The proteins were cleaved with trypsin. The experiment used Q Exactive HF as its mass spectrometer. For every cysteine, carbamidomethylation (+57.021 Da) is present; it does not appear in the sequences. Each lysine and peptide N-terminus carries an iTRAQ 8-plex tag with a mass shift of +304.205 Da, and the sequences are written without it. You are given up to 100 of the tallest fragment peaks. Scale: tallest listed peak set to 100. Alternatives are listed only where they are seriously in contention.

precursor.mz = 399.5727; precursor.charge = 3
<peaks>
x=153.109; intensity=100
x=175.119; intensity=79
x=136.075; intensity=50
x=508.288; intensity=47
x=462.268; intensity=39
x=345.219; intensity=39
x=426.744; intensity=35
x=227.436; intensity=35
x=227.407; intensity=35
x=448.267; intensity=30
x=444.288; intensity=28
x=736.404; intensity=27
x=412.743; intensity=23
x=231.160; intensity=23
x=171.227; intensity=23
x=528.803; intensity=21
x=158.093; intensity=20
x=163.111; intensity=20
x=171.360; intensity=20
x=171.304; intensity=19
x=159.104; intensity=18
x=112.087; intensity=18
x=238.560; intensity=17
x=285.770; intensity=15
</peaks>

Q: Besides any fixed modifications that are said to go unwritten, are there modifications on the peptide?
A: No reportable modification.

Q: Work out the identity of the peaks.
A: 175.119 y1 +R, 345.219 y3 +AV, 508.288 y4 +Y, 736.404 y6 +VE, 231.160 b1(2+) +R, 426.744 b4(2+) +VEY, 462.268 b5(2+) +A, 158.093 y1-NH3, 112.087 imm(R-NH3), 136.075 imm(Y)

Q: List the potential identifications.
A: RVEYAVR
Chance of being right: 0.99

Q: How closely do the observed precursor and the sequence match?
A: m/z calculated: 399.5733. Resulting error: -1.5 ppm.

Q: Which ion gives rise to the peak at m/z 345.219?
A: The ion y3 accounts for m/z 345.219: the last 3 residues (AVR), charge 1+.

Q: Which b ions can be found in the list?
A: b1, b4 and b5.